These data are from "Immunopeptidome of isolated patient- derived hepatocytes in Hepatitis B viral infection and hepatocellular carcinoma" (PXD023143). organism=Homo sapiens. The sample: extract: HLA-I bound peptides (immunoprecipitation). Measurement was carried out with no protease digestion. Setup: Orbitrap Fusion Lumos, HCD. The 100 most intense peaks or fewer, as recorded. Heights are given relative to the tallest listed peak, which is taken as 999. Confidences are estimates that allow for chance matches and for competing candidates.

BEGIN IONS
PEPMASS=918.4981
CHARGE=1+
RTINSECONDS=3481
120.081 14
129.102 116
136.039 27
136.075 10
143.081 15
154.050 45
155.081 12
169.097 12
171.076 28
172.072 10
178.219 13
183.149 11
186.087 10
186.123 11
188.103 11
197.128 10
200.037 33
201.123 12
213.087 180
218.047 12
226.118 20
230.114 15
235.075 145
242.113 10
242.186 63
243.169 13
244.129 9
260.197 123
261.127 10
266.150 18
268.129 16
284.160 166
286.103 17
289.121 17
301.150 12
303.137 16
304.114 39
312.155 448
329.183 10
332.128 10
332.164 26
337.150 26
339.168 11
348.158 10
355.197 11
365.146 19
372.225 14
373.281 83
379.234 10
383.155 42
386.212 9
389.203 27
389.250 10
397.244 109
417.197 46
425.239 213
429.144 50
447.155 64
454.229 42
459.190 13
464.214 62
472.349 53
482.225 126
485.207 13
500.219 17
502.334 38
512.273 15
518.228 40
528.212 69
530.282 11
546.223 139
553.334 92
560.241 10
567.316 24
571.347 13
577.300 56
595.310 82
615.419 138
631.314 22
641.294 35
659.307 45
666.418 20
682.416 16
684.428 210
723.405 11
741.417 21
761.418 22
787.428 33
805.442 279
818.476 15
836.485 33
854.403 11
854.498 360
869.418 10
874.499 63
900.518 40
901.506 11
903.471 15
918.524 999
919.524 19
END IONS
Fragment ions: 260.197 = y2, 373.281 = y3, 472.349 = y4, 684.428 = y6, 235.075 = b2, 332.128 = b3, 447.155 = b4, 546.223 = b5, 659.307 = b6, 242.186 = y2-H2O, 666.418 = y6-H2O, 171.076 = b2-CH4SO, 268.129 = b3-CH4SO, 383.155 = b4-CH4SO, 429.144 = b4-H2O, 482.225 = b5-CH4SO, 528.212 = b5-H2O, 595.310 = b6-CH4SO, 641.294 = b6-H2O, 723.405 = b7-CH4SO, 518.228 = a5, 631.314 = a6, 854.498 = precursor-CH4SO, 312.155 = PDV internal, 425.239 = PDVL internal, 459.190 = M[Oxidation]PDV internal, 553.334 = PDVLK internal
Best candidate: SM[Oxidation]PDVLKI - 99%
Chemical formula: C40H71N9O13S; Theoretical neutral mass: 917.4892 Da; Precursor mass error: +1.8 ppm; Backbone bonds with an ion: 5 of 7; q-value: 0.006; Source protein: Protein TASOR (TASOR, Q9UK61); Residues: 520-527; Taxon: Homo sapiens